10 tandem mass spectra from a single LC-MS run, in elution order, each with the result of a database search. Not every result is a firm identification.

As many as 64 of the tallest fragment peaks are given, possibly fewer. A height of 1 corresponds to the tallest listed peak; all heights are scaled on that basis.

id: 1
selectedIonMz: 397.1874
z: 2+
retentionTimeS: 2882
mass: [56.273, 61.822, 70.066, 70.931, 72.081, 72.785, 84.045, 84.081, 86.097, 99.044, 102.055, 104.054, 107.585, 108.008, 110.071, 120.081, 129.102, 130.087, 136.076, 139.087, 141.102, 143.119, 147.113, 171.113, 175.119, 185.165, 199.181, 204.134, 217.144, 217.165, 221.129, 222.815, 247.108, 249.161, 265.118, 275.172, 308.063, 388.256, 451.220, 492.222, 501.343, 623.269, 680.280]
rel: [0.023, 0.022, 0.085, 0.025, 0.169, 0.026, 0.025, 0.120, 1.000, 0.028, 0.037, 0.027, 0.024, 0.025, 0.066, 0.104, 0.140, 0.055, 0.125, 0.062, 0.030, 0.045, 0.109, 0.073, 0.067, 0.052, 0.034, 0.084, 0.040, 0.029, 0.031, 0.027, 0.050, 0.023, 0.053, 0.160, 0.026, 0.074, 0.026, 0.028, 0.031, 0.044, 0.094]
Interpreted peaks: 175.119 [y1 +R]; 492.222 [y4 +D[Dehydrated]GY]; 680.280 [y6 +GM]; 171.113 [b2 +LG]; 143.119 [a2]; 86.097 [imm L/I]; 104.054 [imm M]; 136.076 [imm Y]
Best hit: LGMD[Dehydrated]GYR
Match confidence: 0.55
Precursor neutral mass: 792.360 Da

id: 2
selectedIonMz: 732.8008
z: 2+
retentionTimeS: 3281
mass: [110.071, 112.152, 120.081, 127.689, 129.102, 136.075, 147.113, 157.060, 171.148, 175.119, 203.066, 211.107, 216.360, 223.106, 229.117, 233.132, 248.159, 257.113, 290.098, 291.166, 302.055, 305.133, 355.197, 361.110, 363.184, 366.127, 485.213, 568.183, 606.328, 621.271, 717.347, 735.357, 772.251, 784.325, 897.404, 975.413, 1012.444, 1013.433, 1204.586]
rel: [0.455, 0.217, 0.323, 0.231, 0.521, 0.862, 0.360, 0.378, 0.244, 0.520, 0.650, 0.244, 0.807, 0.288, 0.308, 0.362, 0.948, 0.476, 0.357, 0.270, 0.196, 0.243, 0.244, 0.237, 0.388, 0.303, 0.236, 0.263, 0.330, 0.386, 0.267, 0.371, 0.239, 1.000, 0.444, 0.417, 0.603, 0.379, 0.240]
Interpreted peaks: 147.113 [y1 +K]; 621.271 [y5]; 784.325 [y6 +Y]; 897.404 [y7 +I]; 1012.444 [y8 +D]; 203.066 [b2 +SD]; 290.098 [b3 +S]; 568.183 [b5 +YD]; 129.102 [y1-H2O]; 366.127 [int DSY]; 136.075 [imm Y]
Best hit: SDSYDIYNAC[Carbamidomethyl]EK
Match confidence: 0.99
Monoisotopic mass: 1463.5875 Da
From protein: Nicotinamide phosphoribosyltransferase (NAMPT, P43490)
Precursor neutral mass: 1463.587 Da

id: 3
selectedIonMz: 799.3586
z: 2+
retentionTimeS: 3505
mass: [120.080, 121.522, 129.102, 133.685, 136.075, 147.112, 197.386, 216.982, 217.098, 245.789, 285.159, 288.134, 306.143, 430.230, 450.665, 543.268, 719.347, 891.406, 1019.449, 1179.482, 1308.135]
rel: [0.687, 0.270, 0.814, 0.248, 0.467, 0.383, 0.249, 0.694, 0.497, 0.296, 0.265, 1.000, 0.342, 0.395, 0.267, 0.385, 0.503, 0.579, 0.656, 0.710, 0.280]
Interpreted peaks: 719.347 [y6]; 891.406 [y8 +GD]; 1019.449 [y9 +Q]; 1179.482 [y10 +C[Carbamidomethyl]]; 306.143 [b3 +FSA]; 543.268 [y4-H2O]; 217.098 [b2-H2O]; 288.134 [b3-H2O]; 120.080 [imm F]
Best hit: FSAIC[Carbamidomethyl]QGDGTW[Oxidation]SPR
Match confidence: 0.30
Other possibilities: FSAIC[Carbamidomethyl]QGDGTWSP[Oxidation]R [0.05]
These differ only in where the modification sits.
Precursor neutral mass: 1596.703 Da

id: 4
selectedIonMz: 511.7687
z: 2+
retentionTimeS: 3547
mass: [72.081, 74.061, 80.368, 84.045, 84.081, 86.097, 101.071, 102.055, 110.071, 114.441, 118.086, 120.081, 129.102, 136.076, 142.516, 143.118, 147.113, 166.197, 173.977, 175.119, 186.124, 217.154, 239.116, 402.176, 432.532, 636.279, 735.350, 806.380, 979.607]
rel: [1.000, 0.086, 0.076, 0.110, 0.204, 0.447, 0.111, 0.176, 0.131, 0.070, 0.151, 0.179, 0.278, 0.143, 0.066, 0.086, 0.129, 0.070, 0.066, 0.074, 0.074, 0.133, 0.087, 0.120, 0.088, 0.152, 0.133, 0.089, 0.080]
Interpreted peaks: 118.086 [y1 +V]; 217.154 [y2 +V]; 239.116 [b2 +TH]; 402.176 [b3 +Y]; 636.279 [b5 +YA]; 735.350 [b6 +V]; 806.380 [b7 +A]; 74.061 [a1]; 72.081 [imm V]; 110.071 [imm H]; 136.076 [imm Y]
Best hit: THYYAVAVV
Match confidence: 0.99
Monoisotopic mass: 1021.5233 Da
Precursor neutral mass: 1021.523 Da

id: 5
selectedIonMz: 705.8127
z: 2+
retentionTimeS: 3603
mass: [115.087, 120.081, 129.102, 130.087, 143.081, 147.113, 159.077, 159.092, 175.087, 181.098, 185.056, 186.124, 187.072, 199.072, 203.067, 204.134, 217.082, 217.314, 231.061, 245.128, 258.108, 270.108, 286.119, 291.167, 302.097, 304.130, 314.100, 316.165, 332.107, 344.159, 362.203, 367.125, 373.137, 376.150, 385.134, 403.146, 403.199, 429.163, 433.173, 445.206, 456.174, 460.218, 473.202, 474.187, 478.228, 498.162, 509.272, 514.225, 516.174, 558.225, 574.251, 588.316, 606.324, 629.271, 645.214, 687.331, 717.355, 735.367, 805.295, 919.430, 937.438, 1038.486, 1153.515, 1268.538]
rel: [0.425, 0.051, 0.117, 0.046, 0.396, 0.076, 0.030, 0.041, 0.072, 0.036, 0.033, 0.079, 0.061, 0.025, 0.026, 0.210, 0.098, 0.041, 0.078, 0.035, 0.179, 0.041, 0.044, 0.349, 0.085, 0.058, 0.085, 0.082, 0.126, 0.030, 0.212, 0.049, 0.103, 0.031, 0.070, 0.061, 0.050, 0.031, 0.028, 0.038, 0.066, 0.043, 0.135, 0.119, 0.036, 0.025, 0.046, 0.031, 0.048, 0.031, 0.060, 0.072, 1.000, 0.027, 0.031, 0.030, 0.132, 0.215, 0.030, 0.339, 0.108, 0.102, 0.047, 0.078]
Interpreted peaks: 147.113 [y1 +K]; 204.134 [y2 +G]; 291.167 [y3 +S]; 362.203 [y4 +A]; 509.272 [y5 +F]; 606.324 [y6 +P]; 735.367 [y7 +E]; 937.438 [y8 +W[Oxidation]]; 1038.486 [y9 +T]; 1153.515 [y10 +D]; 1268.538 [y11 +D]; 143.081 [b2 +AA]; 258.108 [b3 +D]; 373.137 [b4 +D]; 474.187 [b5 +T]; 805.295 [b7 +W[Oxidation]E]; 129.102 [y1-H2O]; 130.087 [y1-NH3]; 186.124 [y2-H2O]; 588.316 [y6-H2O]; 717.355 [y7-H2O]; 919.430 [y8-H2O]; 460.218 [y8-H2O²⁺]; 456.174 [b5-H2O]; 115.087 [a2]; 159.077 [int AS]; 187.072 [int AD]; 199.072 [int DT-H2O]; 203.067 [int DD-CO]; 217.082 [int DT]; 231.061 [int DD]; 245.128 [int PF]; 286.119 [int TW[Oxidation]-H2O]; 302.097 [int ADD]; 304.130 [int TW[Oxidation]]; 314.100 [int DDT-H2O]; 316.165 [int PFA]; 332.107 [int DDT]; 403.146 [int ADDT]; 403.199 [int PFAS]; 433.173 [int TW[Oxidation]E]; 445.206 [int EPFA]; 120.081 [imm F]; 159.092 [imm W]
Best hit: AADDTW[Oxidation]EPFASGK
Match confidence: 0.90
Monoisotopic mass: 1409.6099 Da
From protein: Transthyretin (TTR, P02766)
Precursor neutral mass: 1409.611 Da

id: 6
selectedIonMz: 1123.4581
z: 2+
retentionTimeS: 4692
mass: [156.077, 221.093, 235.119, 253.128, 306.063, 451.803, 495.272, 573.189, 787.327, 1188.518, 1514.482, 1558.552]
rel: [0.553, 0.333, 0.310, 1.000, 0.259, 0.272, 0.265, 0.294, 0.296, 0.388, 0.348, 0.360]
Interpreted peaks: 156.077 [y1 +H]; 253.128 [y2 +P]; 573.189 [y4 +C[Carbamidomethyl]C[Carbamidomethyl]]; 787.327 [y6 +TL]; 1558.552 [y12]; 221.093 [b2 +YG]; 235.119 [y2-H2O]
Best hit: YGIPGSIC[Carbamidomethyl]DDYM[Oxidation]ATLC[Carbamidomethyl]C[Carbamidomethyl]PH
Match confidence: 0.80
Other possibilities: YGIP[Oxidation]GSIC[Carbamidomethyl]DDYMATLC[Carbamidomethyl]C[Carbamidomethyl]PH [0.10]
These differ only in where the modification sits.
From protein: Placenta-specific gene 8 protein (PLAC8, Q9NZF1)
Precursor neutral mass: 2244.902 Da

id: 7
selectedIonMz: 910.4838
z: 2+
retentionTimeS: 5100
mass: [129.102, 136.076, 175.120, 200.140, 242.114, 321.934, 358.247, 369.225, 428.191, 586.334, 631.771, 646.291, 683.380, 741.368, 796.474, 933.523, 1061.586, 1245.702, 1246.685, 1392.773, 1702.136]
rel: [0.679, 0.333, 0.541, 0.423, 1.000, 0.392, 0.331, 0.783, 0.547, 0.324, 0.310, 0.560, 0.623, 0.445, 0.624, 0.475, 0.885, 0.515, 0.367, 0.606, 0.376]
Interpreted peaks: 175.120 [y1 +R]; 369.225 [y3 +PP]; 683.380 [y6 +SLN]; 796.474 [y7 +I]; 933.523 [y8 +H]; 1061.586 [y9 +Q]; 1245.702 [y11 +AI]; 1392.773 [y12 +F]; 242.114 [b2 +[Acetyl]-AQ]; 428.191 [b3 +W]; 646.291 [b5 +FA]; 741.368 [b6-H2O]
Best hit: [Acetyl]-AQWFAIQHISLNPPR
Match confidence: 0.90
Monoisotopic mass: 1818.9529 Da
From protein: Eosinophil cationic protein (RNASE3, P12724)
Precursor neutral mass: 1818.953 Da

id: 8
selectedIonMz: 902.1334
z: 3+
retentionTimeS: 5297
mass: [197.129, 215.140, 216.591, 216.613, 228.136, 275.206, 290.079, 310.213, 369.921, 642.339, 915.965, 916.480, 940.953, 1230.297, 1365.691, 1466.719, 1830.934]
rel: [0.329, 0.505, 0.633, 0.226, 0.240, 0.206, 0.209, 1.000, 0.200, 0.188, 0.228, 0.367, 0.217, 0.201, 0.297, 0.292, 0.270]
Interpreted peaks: none
Best hit: unassigned
Precursor neutral mass: 2703.378 Da

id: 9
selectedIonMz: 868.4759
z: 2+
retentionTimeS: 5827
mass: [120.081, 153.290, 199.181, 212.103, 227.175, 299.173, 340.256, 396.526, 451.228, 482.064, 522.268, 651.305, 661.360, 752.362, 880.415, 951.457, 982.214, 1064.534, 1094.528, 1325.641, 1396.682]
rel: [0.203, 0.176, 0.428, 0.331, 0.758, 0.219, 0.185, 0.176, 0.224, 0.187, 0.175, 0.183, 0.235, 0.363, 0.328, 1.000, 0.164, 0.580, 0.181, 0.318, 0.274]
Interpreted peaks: 451.228 [y3 +LM[Dioxidation]R]; 522.268 [y4 +A]; 651.305 [y5 +E]; 752.362 [y6 +T]; 880.415 [y7 +Q]; 951.457 [y8 +A]; 1064.534 [y9 +L]; 1325.641 [y11 +NF]; 1396.682 [y12 +A]; 227.175 [b2 +IL]; 340.256 [b3 +L]; 199.181 [a2]; 120.081 [imm F]
Best hit: ILLANFLAQTEALM[Dioxidation]R
Match confidence: 0.85
Monoisotopic mass: 1734.9338 Da
From protein: Glucose-6-phosphate isomerase (GPI, P06744)
Precursor neutral mass: 1734.937 Da

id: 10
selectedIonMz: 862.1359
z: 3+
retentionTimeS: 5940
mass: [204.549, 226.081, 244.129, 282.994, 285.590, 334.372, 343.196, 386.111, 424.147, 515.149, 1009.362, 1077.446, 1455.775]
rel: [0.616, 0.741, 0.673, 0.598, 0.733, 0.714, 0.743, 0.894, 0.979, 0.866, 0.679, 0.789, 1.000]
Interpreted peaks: 1455.775 [y14]; 244.129 [b2 +DK]; 343.196 [b3 +V]
Best hit: DKVFYSFLKPWLGDGLLLSAGEK picked at isotope +1
Match confidence: 0.40
Precursor neutral mass: 2583.386 Da (M+1 peak)

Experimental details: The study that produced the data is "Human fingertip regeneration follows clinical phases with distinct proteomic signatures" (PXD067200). Sample species: Homo sapiens. The sample: material: wound fluid; clinical group: fingertip amputation wound; treatment: silicone finger cap. The peptides result from digestion with trypsin. The mass spectrometer was Q Exactive HF.